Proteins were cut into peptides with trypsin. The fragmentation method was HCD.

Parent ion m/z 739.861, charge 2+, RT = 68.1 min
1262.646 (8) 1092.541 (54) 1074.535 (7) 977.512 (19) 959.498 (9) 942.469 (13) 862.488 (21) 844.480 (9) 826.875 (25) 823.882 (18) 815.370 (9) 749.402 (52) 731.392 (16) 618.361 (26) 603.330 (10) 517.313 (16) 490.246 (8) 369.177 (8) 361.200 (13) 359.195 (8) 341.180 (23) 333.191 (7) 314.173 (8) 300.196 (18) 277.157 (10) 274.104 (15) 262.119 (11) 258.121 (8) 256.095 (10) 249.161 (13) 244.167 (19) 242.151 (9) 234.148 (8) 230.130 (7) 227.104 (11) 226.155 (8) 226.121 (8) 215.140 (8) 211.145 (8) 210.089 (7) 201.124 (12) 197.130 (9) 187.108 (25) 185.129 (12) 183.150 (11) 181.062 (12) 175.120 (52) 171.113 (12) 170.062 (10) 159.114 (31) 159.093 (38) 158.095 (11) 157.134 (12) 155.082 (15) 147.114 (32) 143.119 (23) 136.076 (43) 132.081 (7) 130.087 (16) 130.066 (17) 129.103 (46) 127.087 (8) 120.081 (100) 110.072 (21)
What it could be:
1. ESGIDDIMTSLAAR: 99%
Mods: none | Monoisotopic mass: 1477.7083 Da | Share of listed intensity explained: 29% | Bonds covered: 9 of 13 | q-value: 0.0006 | Neutral mass: 1477.707 Da | Cleavage: one end was not made by the enzyme | Stretches of unproven order: E1-S2, S10-A13
Fragment matches: 1092.541 [y(10)], 749.402 [y(7)], 175.120 [y(1)], 618.361 [y(6)], 862.488 [y(8)], 977.512 [y(9)], 517.313 [y(5)], 731.392 [y(7)-H2O], 274.104 [b(3)], 158.095 [y(1)-NH3], 256.095 [b(3)-H2O], 959.498 [y(9)-H2O], 844.480 [y(8)-H2O], 369.177 [b(4)-H2O], 1262.646 [y(12)], 1074.535 [y(10)-H2O]